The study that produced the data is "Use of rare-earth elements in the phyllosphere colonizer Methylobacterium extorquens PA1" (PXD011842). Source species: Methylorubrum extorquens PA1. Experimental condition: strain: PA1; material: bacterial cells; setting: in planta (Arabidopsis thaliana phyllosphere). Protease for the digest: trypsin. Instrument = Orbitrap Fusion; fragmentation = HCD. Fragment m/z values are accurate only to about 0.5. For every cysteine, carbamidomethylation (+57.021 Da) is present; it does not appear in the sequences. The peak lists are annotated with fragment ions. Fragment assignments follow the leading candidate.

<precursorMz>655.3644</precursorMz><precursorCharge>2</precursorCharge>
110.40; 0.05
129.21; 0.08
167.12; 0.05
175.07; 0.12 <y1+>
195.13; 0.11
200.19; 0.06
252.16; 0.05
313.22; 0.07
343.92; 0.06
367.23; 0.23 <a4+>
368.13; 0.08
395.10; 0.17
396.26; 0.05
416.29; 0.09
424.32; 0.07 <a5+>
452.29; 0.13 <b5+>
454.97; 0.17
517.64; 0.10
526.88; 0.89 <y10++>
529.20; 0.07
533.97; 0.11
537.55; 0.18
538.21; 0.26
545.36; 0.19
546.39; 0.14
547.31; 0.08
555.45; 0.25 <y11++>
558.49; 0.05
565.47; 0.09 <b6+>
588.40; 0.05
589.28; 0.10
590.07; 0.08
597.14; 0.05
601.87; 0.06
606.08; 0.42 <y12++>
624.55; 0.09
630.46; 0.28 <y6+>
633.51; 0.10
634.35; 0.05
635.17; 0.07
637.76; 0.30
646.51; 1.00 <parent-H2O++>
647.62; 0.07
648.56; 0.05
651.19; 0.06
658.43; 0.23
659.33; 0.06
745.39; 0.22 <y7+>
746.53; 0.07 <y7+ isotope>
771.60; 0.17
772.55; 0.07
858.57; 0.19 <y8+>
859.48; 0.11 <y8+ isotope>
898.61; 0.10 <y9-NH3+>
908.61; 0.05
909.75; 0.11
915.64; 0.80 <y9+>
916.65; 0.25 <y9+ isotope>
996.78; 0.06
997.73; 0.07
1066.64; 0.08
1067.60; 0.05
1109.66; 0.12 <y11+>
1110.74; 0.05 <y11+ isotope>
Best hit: VTGHGLDLGTALR
P(correct): 0.99
Modifications: none
Chemical formula: C56H96N18O18
Calculated mass: 1308.7150 Da
Mass error: -0.6 ppm
Intensity explained: 55%
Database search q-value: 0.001
Taxon: Methylorubrum extorquens
Measured neutral mass: 1308.714 Da